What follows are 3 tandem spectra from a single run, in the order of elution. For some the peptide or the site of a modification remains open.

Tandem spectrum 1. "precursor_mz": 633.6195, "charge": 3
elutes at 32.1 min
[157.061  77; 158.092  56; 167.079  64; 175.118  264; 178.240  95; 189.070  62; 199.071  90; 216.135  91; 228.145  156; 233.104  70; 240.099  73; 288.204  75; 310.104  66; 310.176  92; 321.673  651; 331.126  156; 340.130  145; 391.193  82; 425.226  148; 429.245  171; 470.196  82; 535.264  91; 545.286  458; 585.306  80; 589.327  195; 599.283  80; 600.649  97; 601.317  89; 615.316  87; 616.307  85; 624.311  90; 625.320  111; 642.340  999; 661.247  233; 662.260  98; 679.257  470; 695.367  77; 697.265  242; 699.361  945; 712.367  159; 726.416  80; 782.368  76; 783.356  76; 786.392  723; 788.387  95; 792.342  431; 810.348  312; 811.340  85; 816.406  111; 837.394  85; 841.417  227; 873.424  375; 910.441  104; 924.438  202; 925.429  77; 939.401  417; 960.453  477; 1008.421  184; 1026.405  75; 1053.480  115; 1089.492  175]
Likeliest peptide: RAS(+79.97)QSSLESSSGPPC(+57.02)IR (confidence 95%)
Interpreted peaks:
642.34,y5
699.36,y6
786.39,y7
321.67,y5(2+)
960.45,y9
679.26,b6-18
545.29,y4
792.34,b7-18
939.40,b8
873.42,y8
810.35,b7
175.12,y1
697.27,b6
841.42,b8-98
1008.42,b9-18
1089.49,y10
712.37,b7-98
228.15,b2
425.23,b4-98
340.13,b6-18(2+)
625.32,y5-17
470.20,b8(2+)
599.28,b6-98
288.20,y2
189.07,b3-18(2+)
158.09,y1-17

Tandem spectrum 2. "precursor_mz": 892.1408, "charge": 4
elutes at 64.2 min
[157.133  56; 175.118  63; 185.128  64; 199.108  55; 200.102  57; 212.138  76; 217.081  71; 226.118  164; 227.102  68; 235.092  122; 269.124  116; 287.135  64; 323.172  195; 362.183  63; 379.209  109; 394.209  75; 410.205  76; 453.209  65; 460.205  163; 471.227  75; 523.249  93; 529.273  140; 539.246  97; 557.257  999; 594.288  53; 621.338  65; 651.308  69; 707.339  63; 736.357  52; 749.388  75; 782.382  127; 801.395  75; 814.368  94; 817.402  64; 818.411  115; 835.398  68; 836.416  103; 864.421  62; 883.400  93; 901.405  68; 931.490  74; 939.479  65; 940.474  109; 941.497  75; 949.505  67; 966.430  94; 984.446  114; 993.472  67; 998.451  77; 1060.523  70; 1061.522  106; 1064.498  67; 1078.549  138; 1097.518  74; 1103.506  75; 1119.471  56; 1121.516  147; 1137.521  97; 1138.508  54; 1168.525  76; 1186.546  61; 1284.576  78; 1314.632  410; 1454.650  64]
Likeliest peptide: QLHIEGASLELSDDDTESKTSDVNDT(+79.97)QPPQSE (confidence 25%); QLHIEGASLELSDDDTESKTS(+79.97)DVNDTQPPQSE (confidence 15%); QLHIEGASLELSDDDTES(+79.97)KTSDVNDTQPPQSE (confidence 15%); QLHIEGASLELS(+79.97)DDDTESKTSDVNDTQPPQSE (confidence 15%)
Positional isomers that this scan does not fully resolve.
Interpreted peaks, taking the likeliest candidate:
557.26,y5
323.17,QPP internal
460.21,y4
1078.55,b10
235.09,y2
818.41,b8-18
379.21,b3
1061.52,b10-17
836.42,b8
539.25,y5-18
1284.58,b24-17(2+)
410.21,b8-17(2+)
749.39,b7
931.49,b9-18
217.08,y2-18
1060.52,b10-18
949.51,b9
621.34,b5
362.18,b3-17
1186.55,b22(2+)

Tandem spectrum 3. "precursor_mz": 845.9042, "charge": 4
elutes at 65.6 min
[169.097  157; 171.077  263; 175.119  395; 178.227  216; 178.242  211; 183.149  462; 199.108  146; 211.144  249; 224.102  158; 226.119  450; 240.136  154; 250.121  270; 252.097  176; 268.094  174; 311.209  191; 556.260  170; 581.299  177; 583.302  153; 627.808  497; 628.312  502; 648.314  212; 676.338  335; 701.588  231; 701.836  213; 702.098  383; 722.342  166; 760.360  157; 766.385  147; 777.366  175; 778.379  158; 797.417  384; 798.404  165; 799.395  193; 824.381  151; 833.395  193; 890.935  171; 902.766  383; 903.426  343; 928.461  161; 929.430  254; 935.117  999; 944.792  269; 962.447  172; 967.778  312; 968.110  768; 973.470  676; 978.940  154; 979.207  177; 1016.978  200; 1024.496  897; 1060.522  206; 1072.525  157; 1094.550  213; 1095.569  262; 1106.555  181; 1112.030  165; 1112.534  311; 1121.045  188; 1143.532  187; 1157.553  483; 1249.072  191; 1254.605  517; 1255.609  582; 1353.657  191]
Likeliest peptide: unidentified

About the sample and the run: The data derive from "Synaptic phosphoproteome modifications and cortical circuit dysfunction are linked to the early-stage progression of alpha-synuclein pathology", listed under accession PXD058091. Taxonomy: Mus musculus. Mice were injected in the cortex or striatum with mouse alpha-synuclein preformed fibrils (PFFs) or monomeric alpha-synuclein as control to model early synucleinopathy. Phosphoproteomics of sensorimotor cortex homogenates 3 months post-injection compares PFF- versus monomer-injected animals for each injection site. Sample details: strain: C57; material: sensorimotor cortex homogenate; treatment: alpha-synuclein preformed fibrils; time: 3 months post-injection; extract: phosphopeptide enrichment (PolyMAC). Digestion was done with trypsin. Mass spectrometer Orbitrap Fusion Lumos, fragmentation HCD.